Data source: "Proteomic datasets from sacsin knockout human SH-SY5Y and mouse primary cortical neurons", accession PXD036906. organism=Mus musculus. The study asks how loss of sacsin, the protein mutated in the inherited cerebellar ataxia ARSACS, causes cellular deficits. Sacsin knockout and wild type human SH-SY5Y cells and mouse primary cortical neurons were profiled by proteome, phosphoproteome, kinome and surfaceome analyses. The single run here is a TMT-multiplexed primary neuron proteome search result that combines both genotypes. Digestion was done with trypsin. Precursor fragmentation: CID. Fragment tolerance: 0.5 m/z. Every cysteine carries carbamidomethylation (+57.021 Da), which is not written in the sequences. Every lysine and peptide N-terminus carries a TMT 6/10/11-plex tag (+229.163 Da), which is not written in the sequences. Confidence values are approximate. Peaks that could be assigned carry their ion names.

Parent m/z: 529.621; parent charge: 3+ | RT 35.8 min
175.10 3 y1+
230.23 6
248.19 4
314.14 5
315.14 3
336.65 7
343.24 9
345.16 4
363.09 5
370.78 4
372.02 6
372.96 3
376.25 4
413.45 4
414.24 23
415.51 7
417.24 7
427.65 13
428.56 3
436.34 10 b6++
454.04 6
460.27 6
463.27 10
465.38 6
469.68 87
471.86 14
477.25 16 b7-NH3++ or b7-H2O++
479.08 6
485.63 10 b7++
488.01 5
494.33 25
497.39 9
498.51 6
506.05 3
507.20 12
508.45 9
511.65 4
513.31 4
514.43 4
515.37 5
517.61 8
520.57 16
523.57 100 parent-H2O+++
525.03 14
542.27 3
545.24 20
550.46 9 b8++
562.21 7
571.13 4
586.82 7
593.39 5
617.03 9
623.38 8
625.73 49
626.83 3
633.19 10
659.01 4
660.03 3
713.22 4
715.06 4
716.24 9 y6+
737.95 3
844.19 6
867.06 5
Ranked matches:
#1 GFHTAQVELAER (confidence 95%)
Elemental formula: C67[13C]4H112N19[15N]O21
Calculated mass: 1585.8415 Da
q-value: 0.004
Source protein: Protein Wnt-4 (Wnt4, P22724)
Protein positions: 314-325
Taxon: Mus musculus
Observed mass: 1585.841 Da
Stretches of unproven order: G1-Q6, L9-E11